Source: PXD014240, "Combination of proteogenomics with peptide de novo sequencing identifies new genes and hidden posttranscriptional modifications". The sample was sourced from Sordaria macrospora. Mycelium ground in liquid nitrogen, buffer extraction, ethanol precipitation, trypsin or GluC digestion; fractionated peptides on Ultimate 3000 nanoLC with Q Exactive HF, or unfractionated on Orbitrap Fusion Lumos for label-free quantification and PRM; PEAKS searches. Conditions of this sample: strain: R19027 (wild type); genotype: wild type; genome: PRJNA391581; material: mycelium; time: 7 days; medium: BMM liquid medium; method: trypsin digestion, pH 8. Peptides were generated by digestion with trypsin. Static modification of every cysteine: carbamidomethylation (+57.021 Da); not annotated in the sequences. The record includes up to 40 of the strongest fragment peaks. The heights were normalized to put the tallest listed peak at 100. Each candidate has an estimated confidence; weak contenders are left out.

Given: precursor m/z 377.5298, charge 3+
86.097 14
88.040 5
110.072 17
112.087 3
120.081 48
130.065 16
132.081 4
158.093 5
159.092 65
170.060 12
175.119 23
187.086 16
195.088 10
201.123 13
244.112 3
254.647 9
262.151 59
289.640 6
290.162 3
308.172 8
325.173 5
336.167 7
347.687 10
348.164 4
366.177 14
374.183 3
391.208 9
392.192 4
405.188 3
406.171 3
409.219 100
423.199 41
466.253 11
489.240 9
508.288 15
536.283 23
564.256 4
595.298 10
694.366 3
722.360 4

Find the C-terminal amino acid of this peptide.
Arginine [R].

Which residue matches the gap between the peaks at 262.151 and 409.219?
Delta = 147.068; match: phenylalanine (F) (residue mass 147.068).

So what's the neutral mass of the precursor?
Mass (neutral) 1129.568 Da, computed as (m/z − 1.00728) × 3.

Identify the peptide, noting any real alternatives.
- DLHGLWFSR (99%)

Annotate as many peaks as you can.
175.12 [y1], 262.15 [y2], 409.22 [y3], 595.30 [y4], 366.18 [b3], 423.20 [b4], 536.28 [b5], 722.36 [b6], 158.09 [y1-NH3], 391.21 [y3-H2O], 392.19 [y3-NH3], 289.64 [y4-NH3++], 348.16 [b3-H2O], 405.19 [b4-H2O], 88.04 [a1], 201.12 [a2], 508.29 [a5], 694.37 [a6], 195.09 [internal HG], 308.17 [internal LHG], 86.10 [Imm-L/I], 110.07 [Imm-H], 112.09 [Imm-R-NH3], 120.08 [Imm-F], 159.09 [Imm-W]

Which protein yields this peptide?
Archaemetzincin-2 (SMACR_05646, A0A8S8ZF93), residues 355 to 363.

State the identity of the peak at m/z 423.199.
That's b4 at m/z 423.199, in other words the first 4 residues (DLHG), charge 1+.